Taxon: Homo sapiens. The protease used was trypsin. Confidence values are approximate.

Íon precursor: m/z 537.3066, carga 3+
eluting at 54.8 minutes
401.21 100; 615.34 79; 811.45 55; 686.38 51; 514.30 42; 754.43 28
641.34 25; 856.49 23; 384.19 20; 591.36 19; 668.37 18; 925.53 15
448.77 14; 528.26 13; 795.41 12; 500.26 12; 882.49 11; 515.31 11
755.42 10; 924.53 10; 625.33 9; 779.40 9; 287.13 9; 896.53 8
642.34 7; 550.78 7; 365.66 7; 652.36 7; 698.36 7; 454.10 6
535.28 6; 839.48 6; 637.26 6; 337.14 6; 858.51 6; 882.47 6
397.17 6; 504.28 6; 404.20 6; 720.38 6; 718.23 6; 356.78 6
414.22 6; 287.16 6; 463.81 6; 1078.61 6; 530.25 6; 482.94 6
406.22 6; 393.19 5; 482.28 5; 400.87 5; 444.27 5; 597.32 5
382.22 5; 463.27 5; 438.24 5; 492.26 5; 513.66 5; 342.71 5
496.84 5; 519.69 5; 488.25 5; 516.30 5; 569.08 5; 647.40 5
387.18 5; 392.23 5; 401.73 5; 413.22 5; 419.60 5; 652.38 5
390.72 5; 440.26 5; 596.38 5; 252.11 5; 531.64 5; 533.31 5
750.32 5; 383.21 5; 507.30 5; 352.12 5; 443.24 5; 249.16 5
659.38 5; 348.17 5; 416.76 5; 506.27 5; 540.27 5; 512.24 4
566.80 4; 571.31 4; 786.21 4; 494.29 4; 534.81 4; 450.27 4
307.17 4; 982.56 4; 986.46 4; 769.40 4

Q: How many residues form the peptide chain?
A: 14 residues in total.

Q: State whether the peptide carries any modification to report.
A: The answer is no.

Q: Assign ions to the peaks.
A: y3 +PER at 401.21 | y4 +L at 514.30 | y5 +T at 615.34 | y6 +A at 686.38 | y8 +GL at 856.49 | b3 +YLH at 414.22 | b4 +N at 528.26 | b5 +L at 641.34 | b6 +L at 754.43 | b7 +G at 811.45 | b7 2+ at 406.22 | b8 +L at 924.53 | y2-NH3 at 287.13 | y3-H2O at 383.21 | y3-NH3 at 384.19 | y6-H2O at 668.37 | y8-NH3 at 839.48 | b10-H2O at 1078.61 | a4 at 500.26 | a8 at 896.53 | parent-NH3 3+ at 531.64 | internal HN at 252.11

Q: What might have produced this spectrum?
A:
* YLHNLLGLATLPER 0.99